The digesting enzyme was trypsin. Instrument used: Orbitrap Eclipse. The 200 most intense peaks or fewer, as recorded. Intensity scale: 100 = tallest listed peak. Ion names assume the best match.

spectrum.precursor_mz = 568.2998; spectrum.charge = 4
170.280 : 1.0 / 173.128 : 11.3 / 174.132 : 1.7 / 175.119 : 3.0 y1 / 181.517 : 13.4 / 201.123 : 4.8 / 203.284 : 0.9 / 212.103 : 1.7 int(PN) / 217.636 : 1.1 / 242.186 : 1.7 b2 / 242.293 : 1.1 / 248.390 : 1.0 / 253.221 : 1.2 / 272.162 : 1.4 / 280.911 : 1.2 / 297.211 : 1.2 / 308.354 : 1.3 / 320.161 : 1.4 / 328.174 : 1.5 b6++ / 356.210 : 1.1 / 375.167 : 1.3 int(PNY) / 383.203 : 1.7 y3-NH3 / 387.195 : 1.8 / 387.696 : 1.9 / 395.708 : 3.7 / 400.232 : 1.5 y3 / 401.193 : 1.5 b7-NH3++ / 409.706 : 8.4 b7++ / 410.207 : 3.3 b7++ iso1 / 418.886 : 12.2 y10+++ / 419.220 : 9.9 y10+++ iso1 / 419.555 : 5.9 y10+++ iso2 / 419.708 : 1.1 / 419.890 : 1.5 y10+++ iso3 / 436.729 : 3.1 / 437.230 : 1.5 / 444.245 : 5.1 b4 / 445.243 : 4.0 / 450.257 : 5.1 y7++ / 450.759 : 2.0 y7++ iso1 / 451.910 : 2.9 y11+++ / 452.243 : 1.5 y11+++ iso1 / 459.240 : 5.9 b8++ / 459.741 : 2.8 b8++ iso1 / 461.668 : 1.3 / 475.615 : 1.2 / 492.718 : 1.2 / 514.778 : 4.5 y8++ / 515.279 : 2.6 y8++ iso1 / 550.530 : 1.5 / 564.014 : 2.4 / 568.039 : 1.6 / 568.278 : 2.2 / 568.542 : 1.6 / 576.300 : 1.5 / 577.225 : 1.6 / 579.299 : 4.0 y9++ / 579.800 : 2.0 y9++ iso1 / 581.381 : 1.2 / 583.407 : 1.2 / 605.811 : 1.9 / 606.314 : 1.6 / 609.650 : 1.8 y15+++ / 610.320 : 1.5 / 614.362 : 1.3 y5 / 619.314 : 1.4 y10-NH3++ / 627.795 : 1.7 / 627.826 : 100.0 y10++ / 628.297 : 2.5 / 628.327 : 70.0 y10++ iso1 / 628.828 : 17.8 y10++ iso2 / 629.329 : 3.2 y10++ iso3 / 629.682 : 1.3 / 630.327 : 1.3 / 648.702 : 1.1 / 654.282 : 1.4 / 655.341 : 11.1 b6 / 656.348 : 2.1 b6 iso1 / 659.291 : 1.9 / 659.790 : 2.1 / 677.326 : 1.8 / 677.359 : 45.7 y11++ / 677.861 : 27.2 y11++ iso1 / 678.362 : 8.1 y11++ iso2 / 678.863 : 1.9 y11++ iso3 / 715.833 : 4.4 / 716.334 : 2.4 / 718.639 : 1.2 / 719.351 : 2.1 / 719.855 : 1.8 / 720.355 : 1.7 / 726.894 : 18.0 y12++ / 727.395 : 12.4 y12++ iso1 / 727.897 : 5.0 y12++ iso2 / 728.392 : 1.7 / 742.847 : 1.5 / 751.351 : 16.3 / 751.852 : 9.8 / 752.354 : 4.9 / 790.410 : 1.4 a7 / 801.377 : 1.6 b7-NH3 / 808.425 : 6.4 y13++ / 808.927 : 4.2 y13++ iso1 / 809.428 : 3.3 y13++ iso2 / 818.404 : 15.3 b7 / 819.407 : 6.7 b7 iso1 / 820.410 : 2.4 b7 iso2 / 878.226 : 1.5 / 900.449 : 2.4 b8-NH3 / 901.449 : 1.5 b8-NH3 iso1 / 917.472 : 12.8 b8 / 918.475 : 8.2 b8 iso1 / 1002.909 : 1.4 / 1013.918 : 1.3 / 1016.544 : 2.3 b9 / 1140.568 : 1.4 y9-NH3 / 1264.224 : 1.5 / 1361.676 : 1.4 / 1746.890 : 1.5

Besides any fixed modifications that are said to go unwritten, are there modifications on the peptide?
No.

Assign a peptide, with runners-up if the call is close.
LKSDPNYVVPEEERLTPQR
Posterior probability: 0.99

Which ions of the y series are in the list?
y1, y3, y5, y7, y8, y9, y10, y11, y12, y13 and y15.

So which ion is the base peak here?
The peak at m/z 627.826 is the ion y10++, which here means the last 10 residues (PEEERLTPQR), charge 2+.